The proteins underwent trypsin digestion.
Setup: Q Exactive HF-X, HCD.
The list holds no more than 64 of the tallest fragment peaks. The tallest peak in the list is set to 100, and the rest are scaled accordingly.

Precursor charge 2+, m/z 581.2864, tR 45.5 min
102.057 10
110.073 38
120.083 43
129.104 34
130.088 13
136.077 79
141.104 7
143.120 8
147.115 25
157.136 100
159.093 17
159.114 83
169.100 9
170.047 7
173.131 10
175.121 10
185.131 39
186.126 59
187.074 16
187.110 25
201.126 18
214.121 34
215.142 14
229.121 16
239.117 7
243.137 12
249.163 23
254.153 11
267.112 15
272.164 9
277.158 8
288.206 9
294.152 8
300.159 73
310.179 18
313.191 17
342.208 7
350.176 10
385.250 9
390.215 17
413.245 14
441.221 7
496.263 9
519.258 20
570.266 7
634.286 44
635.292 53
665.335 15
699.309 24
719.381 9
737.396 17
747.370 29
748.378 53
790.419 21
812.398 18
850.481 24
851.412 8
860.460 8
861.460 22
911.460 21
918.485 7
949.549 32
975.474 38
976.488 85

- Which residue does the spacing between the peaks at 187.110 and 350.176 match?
  Difference 163.066, in line with tyrosine (Y) (residue mass 163.063).

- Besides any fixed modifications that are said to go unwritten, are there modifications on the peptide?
  Yes, the peptide bears oxidation on M8.

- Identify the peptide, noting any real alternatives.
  {"SVYLEEFM[+15.9949]K": 0.99}

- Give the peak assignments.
  102.06 imm(E), 120.08 imm(F), 129.10 y1-H2O, 130.09 y1-NH3, 136.08 imm(Y), 147.12 y1, 159.11 a2, 169.10 b2-H2O, 187.11 b2, 294.15 y2, 350.18 b3, 441.22 y3, 570.27 y4, 699.31 y5, 812.40 y6, 911.46 y7-CH4SO
Another precursor seems to contribute: AIDLIDEAGSR, charge 2, m/z 580.31; its peaks: 175.12 y1, 185.13 b2, 300.16 b3, 390.22 y4, 413.25 b4, 519.26 y5, 634.29 y6, 747.37 y7, 860.46 y8